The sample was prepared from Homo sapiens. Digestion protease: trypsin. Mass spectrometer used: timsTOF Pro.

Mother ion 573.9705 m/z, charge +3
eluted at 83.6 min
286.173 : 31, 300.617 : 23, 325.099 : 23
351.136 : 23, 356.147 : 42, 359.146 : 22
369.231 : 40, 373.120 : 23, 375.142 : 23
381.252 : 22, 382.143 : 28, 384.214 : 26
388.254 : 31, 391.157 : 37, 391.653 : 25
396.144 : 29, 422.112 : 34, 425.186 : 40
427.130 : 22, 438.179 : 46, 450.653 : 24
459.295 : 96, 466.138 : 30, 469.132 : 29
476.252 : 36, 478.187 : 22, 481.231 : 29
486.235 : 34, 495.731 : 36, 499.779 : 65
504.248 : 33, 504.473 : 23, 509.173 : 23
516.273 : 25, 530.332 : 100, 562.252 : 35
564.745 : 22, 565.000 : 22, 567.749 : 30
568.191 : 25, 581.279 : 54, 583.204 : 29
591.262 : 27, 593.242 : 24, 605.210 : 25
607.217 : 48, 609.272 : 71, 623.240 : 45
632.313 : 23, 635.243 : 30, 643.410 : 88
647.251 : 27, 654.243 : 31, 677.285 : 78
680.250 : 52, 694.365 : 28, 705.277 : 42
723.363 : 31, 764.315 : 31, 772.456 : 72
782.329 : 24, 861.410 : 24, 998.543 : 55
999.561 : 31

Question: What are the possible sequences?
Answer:
1. TGLC[+71.0371]YLPEELAALQK, probability 0.99

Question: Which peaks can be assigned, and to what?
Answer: 530.332: y5, 459.295: y4, 643.410: y6, 772.456: y7, 609.272: b5, 499.779: y9^2+, 998.543: y9, 581.279: a5, 356.147: internal PEE, 388.254: y3, 591.262: b5-H2O

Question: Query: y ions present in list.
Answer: y3, y4, y5, y6, y7 and y9.

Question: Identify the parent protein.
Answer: Protein flightless-1 homolog (FLII, Q13045), residues 43 to 57.

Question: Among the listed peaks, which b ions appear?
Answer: b5.

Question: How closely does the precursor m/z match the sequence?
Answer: By calculation the m/z is 573.9710, which means an error of -1.0 ppm.